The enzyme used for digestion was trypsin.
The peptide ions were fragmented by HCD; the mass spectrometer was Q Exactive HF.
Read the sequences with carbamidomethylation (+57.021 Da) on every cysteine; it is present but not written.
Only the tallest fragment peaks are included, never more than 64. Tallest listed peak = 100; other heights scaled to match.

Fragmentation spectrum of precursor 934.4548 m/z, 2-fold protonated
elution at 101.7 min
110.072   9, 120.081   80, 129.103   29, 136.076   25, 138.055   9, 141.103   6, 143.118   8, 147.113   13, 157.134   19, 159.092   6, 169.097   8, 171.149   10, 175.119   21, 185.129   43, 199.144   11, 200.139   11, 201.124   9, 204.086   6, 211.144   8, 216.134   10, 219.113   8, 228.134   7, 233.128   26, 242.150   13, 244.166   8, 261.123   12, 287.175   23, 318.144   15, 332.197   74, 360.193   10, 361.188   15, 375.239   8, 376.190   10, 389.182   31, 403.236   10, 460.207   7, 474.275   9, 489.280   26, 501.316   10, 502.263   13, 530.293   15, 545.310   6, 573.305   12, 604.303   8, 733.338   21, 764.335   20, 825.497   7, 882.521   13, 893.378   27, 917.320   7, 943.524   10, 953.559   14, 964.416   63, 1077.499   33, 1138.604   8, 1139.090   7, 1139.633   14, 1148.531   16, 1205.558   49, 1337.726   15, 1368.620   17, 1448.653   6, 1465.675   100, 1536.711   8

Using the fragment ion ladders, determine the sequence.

The precursor ion at m/z 934.4548 carries charge 2+, so its neutral mass is 1866.895 Da.

y ladder (C-terminus first), start = water + proton (19.018):
y1 175.119: +156.101 = R
y3 376.190: +201.071 = a gap that fits N + S (order open)
y4 489.280: +113.090 = L/I
y5 604.303: +115.023 = D
y6 764.335: +160.032 = C(+57.02)
y7 893.378: +129.043 = E
y8 964.416: +71.038 = A
y9 1077.499: +113.083 = L/I
y10 1148.531: +71.032 = A
y11 1205.558: +57.027 = G
y12 1368.620: +163.062 = Y
y13 1465.675: +97.055 = P
y14 1536.711: +71.036 = A
Step from the final y ion to the whole peptide (MH+): 331.19 = an unresolved gap

From a start of one proton (1.007), the b ions read from the N-terminal end:
b2 185.129: +184.122 = a gap that fits A + L/I (order open)
b3 332.197: +147.068 = F
b4 403.236: +71.039 = A

Result: <184.122>FAPYGALAECDL<201.071>R, incomplete where a mass is shown. Read L as L or I.

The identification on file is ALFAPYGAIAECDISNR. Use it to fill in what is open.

Gap 184.122 -> AL (184.121)
Gap 201.071 -> SN (201.075)
Its calculated mass is 1866.893 Da, and the precursor gives 1866.895.

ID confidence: almost certain
Interpreted peaks: y13 at 1465.675, immonium F at 120.081, b3 at 332.197, y8 at 964.416, y11 at 1205.558, b2 at 185.129, y9 at 1077.499, int(APYG) at 389.182, y7 at 893.378, int(PY-28) at 233.128, y4 at 489.280, immonium Y at 136.076, y1 at 175.119, y13^2 at 733.338, y6 at 764.335, a2 at 157.134, y12 at 1368.620, y10 at 1148.531, int(PYG) at 318.144, int(GAI) at 242.150, int(PYGAI) at 502.263, int(PY) at 261.123, int(PYGAIA) at 573.305, b4 at 403.236, y3 at 376.190, int(IS) at 201.124, a4 at 375.239, y14 at 1536.711, int(AP) at 169.097, int(FA) at 219.113, y5 at 604.303, int(AP-28) at 141.103, y13-17 at 1448.653